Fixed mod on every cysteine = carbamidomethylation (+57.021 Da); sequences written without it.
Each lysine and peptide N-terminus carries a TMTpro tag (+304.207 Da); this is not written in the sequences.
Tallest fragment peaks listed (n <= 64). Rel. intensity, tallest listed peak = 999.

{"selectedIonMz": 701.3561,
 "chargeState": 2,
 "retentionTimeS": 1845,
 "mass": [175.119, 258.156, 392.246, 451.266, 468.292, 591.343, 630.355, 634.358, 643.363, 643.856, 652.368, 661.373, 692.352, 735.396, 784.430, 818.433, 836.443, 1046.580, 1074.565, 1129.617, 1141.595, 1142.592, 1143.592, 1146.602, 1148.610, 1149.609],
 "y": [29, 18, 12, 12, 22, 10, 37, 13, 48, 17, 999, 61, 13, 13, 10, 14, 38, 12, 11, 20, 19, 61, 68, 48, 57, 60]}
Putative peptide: SQAGSTPLT[Phospho]R [0.99]
Molecular formula: C49[13C]7H98N15[15N]2O22P; Monoisotopic mass: 1400.6985 Da; Mass error: -0.6 ppm; Bonds covered: 6 of 9; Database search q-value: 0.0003; Protein match: Signal-induced proliferation-associated 1-like protein 1 (SIPA1L1, O43166); Species: Homo sapiens; Order taken from the database: Q2-A3, G4-S5, P7-L8
Fragment assignments:
y1	175.119
y2-H3PO4	258.156
b1	392.246
y4-H3PO4	468.292
b3	591.343
b4-H2O	630.355
precursor-H3PO4^2	652.368
precursor-H2O^2	692.352
b5	735.396
y8-H3PO4	784.430
b6-H2O	818.433
b6	836.443
b8	1046.580
b9-H3PO4	1129.617

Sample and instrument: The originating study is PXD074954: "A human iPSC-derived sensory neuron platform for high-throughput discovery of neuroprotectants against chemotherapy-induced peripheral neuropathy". Source organism: Homo sapiens. Sample conditions: run type: fraction series; extract: Fe-NTA phosphopeptide enrichment; fraction: 9. Protease for the digest: trypsin. These are HCD spectra acquired on Orbitrap Ascend.